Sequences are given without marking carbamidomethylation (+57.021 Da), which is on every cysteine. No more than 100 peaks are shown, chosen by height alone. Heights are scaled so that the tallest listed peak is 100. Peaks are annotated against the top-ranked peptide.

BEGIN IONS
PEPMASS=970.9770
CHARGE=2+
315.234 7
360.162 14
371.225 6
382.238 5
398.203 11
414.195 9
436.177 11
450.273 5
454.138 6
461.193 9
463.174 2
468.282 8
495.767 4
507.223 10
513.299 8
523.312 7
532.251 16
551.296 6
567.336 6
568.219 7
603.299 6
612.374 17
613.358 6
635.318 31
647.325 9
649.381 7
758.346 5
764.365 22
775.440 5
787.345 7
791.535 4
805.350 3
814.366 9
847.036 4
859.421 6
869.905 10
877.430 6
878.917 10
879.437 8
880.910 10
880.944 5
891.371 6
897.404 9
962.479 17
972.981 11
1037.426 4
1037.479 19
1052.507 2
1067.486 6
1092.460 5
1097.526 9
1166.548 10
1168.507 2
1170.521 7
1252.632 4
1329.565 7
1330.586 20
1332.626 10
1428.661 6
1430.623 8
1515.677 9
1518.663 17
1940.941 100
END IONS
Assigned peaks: 436.18 y_3 +CEK | 507.22 y_4 +A | 635.32 y_5 +K | 764.37 y_6 +E | 877.43 y_7 +I | 1037.48 y_8 +C | 1329.57 y_10 +YE | 1428.66 y_11 +V | 1515.68 y_12 +S | 758.35 y_12^2 | 878.92 y_14^2 +LQ | 513.30 b_5 | 612.37 b_6 +V | 775.44 b_7 +Y | 859.42 y_7-H2O | 869.91 y_14-H2O^2 | 962.48 p-NH3^2 | 1940.94 p
Proposed peptide: AILQSVYECIEKACEK
How sure: 0.99
Modifications: only the fixed ones; Elemental formula: C83H137N21O28S2; Precursor mass error: +0.6 ppm; Explained intensity: 47%; Bond coverage: 11 of 15; Protein match: glycerol kinase (Gykl1, Q8C635); Location: 59-74; Neutral mass: 1939.939 Da

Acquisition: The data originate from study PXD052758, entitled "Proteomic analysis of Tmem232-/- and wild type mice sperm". Taxon: Mus musculus. Conditions of this sample: material: sperm from caudal epididymis; time: 8 weeks old; multiplexed genotypes: Tmem232 knockout and wild type. The sample was digested using trypsin. What were the spectra measured on? timsTOF Pro. Where isotope peaks gave a fragment's charge, it was converted to its singly charged m/z.